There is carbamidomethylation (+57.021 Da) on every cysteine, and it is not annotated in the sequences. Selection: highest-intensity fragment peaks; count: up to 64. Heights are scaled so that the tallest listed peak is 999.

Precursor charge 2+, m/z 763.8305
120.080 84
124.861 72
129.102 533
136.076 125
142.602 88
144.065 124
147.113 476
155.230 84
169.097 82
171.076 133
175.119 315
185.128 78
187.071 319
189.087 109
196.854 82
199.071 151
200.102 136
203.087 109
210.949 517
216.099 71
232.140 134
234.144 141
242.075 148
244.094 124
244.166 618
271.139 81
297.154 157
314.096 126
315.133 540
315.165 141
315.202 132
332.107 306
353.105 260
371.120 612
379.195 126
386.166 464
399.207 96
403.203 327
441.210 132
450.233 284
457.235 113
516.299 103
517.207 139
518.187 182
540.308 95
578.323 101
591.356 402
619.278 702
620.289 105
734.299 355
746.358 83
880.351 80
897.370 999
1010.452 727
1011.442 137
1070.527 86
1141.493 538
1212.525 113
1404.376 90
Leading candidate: ADQAMIYDSEGNGR
How sure: 99%
Other candidates: -
Chemical formula: C61H95N19O25S
Monoisotopic mass: 1525.6467 Da
Matched intensity: 48%
Bond coverage: 10 of 13
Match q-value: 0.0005
Peak identities:
- 897.370: y8
- 1010.452: y9
- 619.278: y6
- 315.133: b3
- 1141.493: y10
- 386.166: b4
- 734.299: y7
- 403.203: y4
- 187.071: b2
- 175.119: y1
- 332.107: int(DSE)
- 517.207: b5
- 200.102: int(QA)
- 232.140: y2
- 314.096: int(DSE-H2O)
- 136.076: Imm-Y
- 244.094: int(DQ)
- 1212.525: y11
- 216.099: int(DQ-CO)

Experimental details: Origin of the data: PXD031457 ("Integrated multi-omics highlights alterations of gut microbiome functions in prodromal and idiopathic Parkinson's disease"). Experimental condition: organism: human gut metagenome; material: feces; clinical group: idiopathic REM sleep behaviour disorder. The protease used was trypsin. Instrument: Q Exactive HF.